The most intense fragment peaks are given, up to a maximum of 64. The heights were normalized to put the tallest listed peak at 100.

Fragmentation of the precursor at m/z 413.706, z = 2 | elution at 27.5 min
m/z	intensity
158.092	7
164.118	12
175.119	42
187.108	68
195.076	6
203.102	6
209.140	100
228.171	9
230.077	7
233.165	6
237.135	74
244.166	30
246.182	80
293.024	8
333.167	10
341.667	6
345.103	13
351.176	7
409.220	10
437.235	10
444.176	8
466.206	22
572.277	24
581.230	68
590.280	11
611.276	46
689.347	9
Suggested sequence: HVNDDVK
Reliability: 0.95
Mods: none | Explained intensity: 60% | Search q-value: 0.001 | Measured neutral mass: 825.397 Da | Residues whose order the peaks leave open: V6-K7
Annotated peaks: 209.14 -> a2 | 228.17 -> y2-H2O | 230.08 -> internal ND | 237.14 -> b2 | 246.18 -> y2 | 333.17 -> b3-H2O | 345.10 -> internal NDD | 351.18 -> b3 | 444.18 -> internal VNDD | 466.21 -> b4 | 581.23 -> b5 | 590.28 -> y5 | 689.35 -> y6

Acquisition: The specimen is from Pseudomonas aeruginosa PAO1. Proteomic study of how zinc availability affects Pseudomonas aeruginosa, comparing cultures grown in M9 minimal medium with or without 14.2 µM added Zn2+. Strain MPAO1 and a cntM knockout unable to make the zinc-complexing metabolite pseudopaline were used, with biological triplicates analysed by both DDA and DIA. Recorded for this sample: material: cells; medium: M9 minimal medium; time: 16 h (mid-log phase). Proteins were cut into peptides with trypsin. Spectrometer: Q Exactive.